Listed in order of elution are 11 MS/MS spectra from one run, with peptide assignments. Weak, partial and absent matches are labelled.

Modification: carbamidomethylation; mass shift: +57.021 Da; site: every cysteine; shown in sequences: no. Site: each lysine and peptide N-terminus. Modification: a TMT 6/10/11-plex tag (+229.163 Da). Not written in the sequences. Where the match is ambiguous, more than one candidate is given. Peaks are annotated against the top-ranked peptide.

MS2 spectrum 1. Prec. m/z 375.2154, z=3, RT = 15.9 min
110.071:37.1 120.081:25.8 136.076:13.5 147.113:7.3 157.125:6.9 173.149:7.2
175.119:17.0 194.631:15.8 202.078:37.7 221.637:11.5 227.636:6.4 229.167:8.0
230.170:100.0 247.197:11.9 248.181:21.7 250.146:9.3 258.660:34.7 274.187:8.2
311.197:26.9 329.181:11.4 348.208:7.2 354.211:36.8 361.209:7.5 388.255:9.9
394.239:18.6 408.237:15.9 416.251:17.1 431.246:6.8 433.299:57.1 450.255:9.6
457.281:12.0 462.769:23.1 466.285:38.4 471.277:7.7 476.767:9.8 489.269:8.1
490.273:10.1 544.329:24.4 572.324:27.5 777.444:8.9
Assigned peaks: nothing assigned
Ranking: unidentified

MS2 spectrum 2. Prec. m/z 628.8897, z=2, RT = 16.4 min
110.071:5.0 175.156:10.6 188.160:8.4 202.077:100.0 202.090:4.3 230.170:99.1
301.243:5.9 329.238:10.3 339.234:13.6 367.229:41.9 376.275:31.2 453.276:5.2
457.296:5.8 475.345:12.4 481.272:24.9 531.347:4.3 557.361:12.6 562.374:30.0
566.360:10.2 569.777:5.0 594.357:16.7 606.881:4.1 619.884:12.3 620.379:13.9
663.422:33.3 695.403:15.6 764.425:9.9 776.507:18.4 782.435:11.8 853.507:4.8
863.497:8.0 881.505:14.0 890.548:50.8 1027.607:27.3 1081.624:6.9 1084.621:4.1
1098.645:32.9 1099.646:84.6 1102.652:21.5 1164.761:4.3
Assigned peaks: 376.275 [y1], 475.345 [y2], 562.374 [y3], 663.422 [y4], 776.507 [y5], 890.548 [y6], 367.229 [b1], 481.272 [b2], 594.357 [b3], 695.403 [b4], 782.435 [b5], 881.505 [b6], 764.425 [b5-H2O], 863.497 [b6-H2O], 339.234 [a1], 453.276 [a2], 566.360 [a3], 853.507 [a6], 619.884 [precursor-H2O++], 620.379 [precursor-NH3++], 110.071 [immonium H], 230.170 [intact tag]
Ranking: {"HNLTSVK": 0.95}
Error: -0.5 ppm
Backbone bonds with an ion: 6 of 6
Protein match: Diaminopimelate epimerase (dapF, A0A411DM98)

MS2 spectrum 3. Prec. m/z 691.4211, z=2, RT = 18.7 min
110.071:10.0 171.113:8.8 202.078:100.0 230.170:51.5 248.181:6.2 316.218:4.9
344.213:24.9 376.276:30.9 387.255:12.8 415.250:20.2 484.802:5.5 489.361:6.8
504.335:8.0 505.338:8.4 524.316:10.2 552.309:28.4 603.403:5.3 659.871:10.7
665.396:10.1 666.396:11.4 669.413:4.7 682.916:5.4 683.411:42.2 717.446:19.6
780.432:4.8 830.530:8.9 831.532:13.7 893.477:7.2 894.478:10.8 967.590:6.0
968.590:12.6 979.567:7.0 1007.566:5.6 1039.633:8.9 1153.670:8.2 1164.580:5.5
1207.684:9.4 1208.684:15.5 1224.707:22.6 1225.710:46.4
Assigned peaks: 376.276 [y1], 489.361 [y2], 603.403 [y3], 717.446 [y4], 830.530 [y5], 967.590 [y6], 344.213 [b1], 415.250 [b2], 552.309 [b3], 665.396 [b4], 893.477 [b6], 316.218 [a1], 387.255 [a2], 524.316 [a3], 110.071 [immonium H], 230.170 [intact tag]
Ranking: {"NAHLNNLK": 0.98}
Error: +2.4 ppm
Backbone bonds with an ion: 7 of 7

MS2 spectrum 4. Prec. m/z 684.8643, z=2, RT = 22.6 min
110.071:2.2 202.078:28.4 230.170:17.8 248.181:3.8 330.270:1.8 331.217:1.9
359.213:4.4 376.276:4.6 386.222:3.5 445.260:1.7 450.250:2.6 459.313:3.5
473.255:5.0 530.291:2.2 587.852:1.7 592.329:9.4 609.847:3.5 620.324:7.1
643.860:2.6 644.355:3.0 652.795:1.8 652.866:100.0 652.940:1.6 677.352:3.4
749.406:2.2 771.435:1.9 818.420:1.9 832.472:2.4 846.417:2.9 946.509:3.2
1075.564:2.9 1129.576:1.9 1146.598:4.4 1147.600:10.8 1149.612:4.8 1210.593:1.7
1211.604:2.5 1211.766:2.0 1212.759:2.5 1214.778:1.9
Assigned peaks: 376.276 [y1], 749.406 [y4], 359.213 [b1], 473.255 [b2], 620.324 [b3], 846.417 [b5], 459.313 [y2-CH4SO], 832.472 [y5-CH4SO], 331.217 [a1], 445.260 [a2], 592.329 [a3], 818.420 [a5], 652.866 [precursor-CH4SO++], 230.170 [intact tag]
Ranking: {"ENFPEM[Oxidation]K": 0.75, "something unlisted": 0.25}

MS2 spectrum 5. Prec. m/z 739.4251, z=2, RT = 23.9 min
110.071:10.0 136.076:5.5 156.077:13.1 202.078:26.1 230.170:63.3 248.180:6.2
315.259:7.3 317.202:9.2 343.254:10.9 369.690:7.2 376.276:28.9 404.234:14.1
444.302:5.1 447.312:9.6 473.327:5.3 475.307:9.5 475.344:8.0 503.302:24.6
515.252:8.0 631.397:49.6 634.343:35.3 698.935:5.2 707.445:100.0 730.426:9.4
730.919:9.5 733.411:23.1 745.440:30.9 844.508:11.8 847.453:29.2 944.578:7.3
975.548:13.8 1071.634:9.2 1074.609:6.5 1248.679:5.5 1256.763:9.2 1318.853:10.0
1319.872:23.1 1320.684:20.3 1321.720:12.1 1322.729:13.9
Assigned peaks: 376.276 [y1], 447.312 [y2], 631.397 [y4], 745.440 [y5], 844.508 [y6], 975.548 [y7], 1074.609 [y8], 317.202 [b1], 404.234 [b2], 503.302 [b3], 634.343 [b4], 733.411 [b5], 847.453 [b6], 475.307 [a3], 730.426 [precursor-H2O++], 730.919 [precursor-NH3++], 230.170 [intact tag]
Ranking: {"SSVMVNPSAK": 0.99}
Error: -1.3 ppm
Backbone bonds with an ion: 8 of 9

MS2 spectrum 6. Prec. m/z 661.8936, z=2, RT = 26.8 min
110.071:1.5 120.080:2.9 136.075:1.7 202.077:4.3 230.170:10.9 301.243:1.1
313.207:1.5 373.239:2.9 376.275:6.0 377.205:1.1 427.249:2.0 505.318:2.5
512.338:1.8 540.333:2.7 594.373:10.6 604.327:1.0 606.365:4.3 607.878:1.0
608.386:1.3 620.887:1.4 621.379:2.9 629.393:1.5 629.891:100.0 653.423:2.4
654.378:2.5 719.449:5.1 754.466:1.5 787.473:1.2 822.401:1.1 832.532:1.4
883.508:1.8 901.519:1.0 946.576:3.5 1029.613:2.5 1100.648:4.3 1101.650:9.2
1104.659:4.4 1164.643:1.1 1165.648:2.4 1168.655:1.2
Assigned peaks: 376.275 [y1], 505.318 [y2], 606.365 [y3], 719.449 [y4], 832.532 [y5], 946.576 [y6], 377.205 [b1], 604.327 [b3], 427.249 [b2-CH4SO], 540.333 [b3-CH4SO], 754.466 [b5-CH4SO], 883.508 [b6-CH4SO], 629.891 [precursor-CH4SO++], 230.170 [intact tag]
Ranking: {"M[Oxidation]NILTEK": 0.90}
Error: +3.4 ppm
Backbone bonds with an ion: 6 of 6

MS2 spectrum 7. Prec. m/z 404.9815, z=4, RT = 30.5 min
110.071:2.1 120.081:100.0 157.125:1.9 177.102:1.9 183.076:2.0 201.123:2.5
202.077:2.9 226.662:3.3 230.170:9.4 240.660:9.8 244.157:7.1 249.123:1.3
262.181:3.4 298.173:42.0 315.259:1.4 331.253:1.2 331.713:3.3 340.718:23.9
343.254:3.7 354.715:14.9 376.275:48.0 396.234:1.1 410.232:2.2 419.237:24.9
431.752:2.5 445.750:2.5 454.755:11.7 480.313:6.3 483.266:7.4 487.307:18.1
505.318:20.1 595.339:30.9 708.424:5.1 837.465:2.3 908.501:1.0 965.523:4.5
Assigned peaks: 376.275 [y1], 505.318 [y2], 343.254 [b1], 480.313 [b2], 240.660 [b2++], 595.339 [b3], 298.173 [b3++], 708.424 [b4], 354.715 [b4++], 837.465 [b5], 419.237 [b5++], 908.501 [b6], 454.755 [b6++], 965.523 [b7], 483.266 [b7++], 487.307 [y2-H2O], 244.157 [y2-H2O++], 410.232 [b5-H2O++], 445.750 [b6-H2O++], 315.259 [a1], 110.071 [immonium H], 120.081 [immonium F], 230.170 [intact tag]
Ranking: {"LHDIEAGFEK": 0.99}
Error: -0.4 ppm
Backbone bonds with an ion: 9 of 9
Protein match: TonB-dependent receptor (EU348_13120, A0A411DNY0)

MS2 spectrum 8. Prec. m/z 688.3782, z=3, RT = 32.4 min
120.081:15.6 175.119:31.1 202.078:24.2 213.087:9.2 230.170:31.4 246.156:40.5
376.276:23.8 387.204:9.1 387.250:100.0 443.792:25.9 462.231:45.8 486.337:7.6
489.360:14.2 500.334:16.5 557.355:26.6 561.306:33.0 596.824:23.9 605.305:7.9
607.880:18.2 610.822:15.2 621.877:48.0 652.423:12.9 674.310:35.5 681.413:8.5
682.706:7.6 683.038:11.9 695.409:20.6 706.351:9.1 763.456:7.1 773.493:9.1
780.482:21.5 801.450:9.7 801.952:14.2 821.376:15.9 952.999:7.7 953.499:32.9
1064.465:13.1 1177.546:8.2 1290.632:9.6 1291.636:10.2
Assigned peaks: 175.119 [y1], 246.156 [y2], 462.231 [y4], 674.310 [y6], 821.376 [y7], 1064.465 [y9], 1177.546 [y10], 1290.632 [y11], 773.493 [b3], 387.250 [b3++], 443.792 [b4++], 500.334 [b5++], 557.355 [b6++], 621.877 [b7++], 695.409 [b8++], 801.450 [b10++], 682.706 [precursor-NH3+++], 213.087 [internal PD], 120.081 [immonium F], 230.170 [intact tag], 683.038 [precursor-NH3+++ iso1], 801.952 [b10++ iso1], 1291.636 [y11 iso1]
Ranking: {"AKDILNEFPDSEAR": 0.98}
Error: +1.3 ppm
Backbone bonds with an ion: 9 of 13
Protein match: Polyprenyl synthetase family protein (EG352_08420, A0AAD0YVN1)

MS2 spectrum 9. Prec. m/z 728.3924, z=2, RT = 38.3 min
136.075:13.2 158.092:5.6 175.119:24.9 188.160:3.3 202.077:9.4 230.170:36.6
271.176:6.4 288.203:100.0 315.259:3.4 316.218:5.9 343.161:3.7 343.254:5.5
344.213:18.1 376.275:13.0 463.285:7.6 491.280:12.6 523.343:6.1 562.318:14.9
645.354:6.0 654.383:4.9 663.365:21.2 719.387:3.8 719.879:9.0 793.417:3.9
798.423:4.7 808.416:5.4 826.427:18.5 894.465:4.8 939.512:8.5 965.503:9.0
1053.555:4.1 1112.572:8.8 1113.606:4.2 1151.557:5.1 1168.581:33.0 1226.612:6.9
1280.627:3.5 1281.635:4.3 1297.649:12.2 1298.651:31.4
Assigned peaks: 175.119 [y1], 288.203 [y2], 793.417 [y6], 894.465 [y7], 965.503 [y8], 1112.572 [y9], 344.213 [b1], 491.280 [b2], 562.318 [b3], 663.365 [b4], 826.427 [b5], 939.512 [b6], 1053.555 [b7], 1168.581 [b8], 158.092 [y1-NH3], 271.176 [y2-NH3], 645.354 [b4-H2O], 808.416 [b5-H2O], 1151.557 [b8-NH3], 316.218 [a1], 463.285 [a2], 719.387 [precursor-H2O++], 719.879 [precursor-NH3++], 343.161 [internal LND], 136.075 [immonium Y], 230.170 [intact tag]
Ranking: {"NFATYLNDLR": 0.99}
Error: -1.3 ppm
Backbone bonds with an ion: 9 of 9

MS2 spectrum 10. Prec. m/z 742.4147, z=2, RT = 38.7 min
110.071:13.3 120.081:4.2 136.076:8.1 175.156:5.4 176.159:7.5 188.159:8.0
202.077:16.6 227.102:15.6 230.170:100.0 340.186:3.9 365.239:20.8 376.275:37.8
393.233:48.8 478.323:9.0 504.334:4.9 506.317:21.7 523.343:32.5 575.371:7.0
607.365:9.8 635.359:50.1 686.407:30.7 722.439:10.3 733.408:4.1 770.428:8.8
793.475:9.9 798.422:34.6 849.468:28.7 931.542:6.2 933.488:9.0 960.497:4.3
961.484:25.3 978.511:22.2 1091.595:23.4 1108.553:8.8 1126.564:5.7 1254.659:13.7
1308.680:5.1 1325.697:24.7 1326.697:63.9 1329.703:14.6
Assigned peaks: 376.275 [y1], 523.343 [y2], 686.407 [y3], 849.468 [y4], 978.511 [y5], 1091.595 [y6], 393.233 [b1], 506.317 [b2], 635.359 [b3], 798.422 [b4], 961.484 [b5], 1108.553 [b6], 960.497 [y5-H2O], 365.239 [a1], 478.323 [a2], 607.365 [a3], 770.428 [a4], 933.488 [a5], 733.408 [precursor-H2O++], 120.081 [immonium F], 136.076 [immonium Y], 230.170 [intact tag]
Ranking: {"YLEYYFK": 0.95}
Error: -1.1 ppm
Backbone bonds with an ion: 6 of 6

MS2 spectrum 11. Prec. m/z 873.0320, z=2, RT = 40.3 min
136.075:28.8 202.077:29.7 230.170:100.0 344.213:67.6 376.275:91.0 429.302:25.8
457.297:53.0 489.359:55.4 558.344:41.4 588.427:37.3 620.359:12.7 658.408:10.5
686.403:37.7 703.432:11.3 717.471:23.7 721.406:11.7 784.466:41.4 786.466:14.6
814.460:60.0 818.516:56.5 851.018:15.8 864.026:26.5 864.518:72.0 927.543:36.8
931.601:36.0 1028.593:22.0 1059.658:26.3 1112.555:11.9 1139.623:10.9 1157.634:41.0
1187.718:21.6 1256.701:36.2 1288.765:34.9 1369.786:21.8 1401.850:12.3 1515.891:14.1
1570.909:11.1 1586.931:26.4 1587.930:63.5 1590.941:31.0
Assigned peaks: 376.275 [y1], 489.359 [y2], 588.427 [y3], 717.471 [y4], 818.516 [y5], 931.601 [y6], 1059.658 [y7], 1187.718 [y8], 1288.765 [y9], 1401.850 [y10], 344.213 [b1], 457.297 [b2], 558.344 [b3], 686.403 [b4], 814.460 [b5], 927.543 [b6], 1028.593 [b7], 1157.634 [b8], 1256.701 [b9], 1369.786 [b10], 1139.623 [b8-H2O], 429.302 [a2], 658.408 [a4], 786.466 [a5], 864.026 [precursor-H2O++], 864.518 [precursor-NH3++], 230.170 [intact tag]
Ranking: {"NLTQQLTEVLK": 0.99}
Error: -0.3 ppm
Backbone bonds with an ion: 10 of 10
Protein match: Glycosyl transferase family 1 (EU348_03915, A0A411DJ33)

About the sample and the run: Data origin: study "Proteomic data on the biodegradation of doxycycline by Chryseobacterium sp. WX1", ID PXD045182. Sample source (organism): Chryseobacterium sp. P567. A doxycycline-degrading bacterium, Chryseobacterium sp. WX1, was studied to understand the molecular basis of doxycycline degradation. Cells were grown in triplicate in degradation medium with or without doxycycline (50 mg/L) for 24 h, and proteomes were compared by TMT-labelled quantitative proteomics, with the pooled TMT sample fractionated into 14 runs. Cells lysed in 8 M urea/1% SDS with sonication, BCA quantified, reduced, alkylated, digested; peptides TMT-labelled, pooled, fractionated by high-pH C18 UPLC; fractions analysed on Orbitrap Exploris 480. Experimental condition: strain: WX1; material: cells; time: 24 h; medium: doxycycline degradation medium. Digestion enzyme: trypsin. Fragmentation by HCD; spectra measured on Orbitrap Exploris 480.